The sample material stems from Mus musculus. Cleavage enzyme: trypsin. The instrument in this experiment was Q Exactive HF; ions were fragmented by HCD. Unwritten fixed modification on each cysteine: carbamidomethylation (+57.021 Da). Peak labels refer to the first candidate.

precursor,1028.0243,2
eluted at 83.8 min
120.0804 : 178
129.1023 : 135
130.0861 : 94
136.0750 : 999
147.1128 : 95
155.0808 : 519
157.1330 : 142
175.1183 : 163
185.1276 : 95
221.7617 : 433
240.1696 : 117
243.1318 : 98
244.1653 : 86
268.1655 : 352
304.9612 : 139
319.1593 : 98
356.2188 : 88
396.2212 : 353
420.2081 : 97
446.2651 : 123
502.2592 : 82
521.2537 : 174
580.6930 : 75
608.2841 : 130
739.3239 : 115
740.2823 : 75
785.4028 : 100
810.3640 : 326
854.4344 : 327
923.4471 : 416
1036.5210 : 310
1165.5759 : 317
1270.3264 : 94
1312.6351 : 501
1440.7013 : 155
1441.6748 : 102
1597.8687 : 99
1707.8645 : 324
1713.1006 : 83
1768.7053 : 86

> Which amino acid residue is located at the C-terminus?
K = lysine.

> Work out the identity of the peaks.
120.0804 immonium F, 129.1023 y1-H2O, 130.0861 y1-NH3, 136.0750 immonium Y, 147.1128 y1, 155.0808 internal PG, 157.1330 a2, 185.1276 b2, 243.1318 internal EI, 268.1655 internal PGI, 319.1593 y3, 356.2188 internal EII, 396.2212 internal PGIQ, 420.2081 y4, 502.2592 b5, 521.2537 y5, 608.2841 y6, 739.3239 y7, 810.3640 y8, 854.4344 y16^2, 923.4471 y9, 1036.5210 y10, 1165.5759 y11, 1312.6351 y12, 1440.7013 y13, 1707.8645 y16

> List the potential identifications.
1. ALYPGIQFEIIAMSTTGDK (prob. 99%)

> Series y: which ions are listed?
y1, y3, y4, y5, y6, y7, y8, y9, y10, y11, y12, y13 and y16.

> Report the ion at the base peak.
That peak, m/z 136.0750, is immonium Y: the immonium ion of tyrosine.

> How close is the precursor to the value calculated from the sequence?
Calculation gives m/z 1028.0270, hence an error of -2.6 ppm.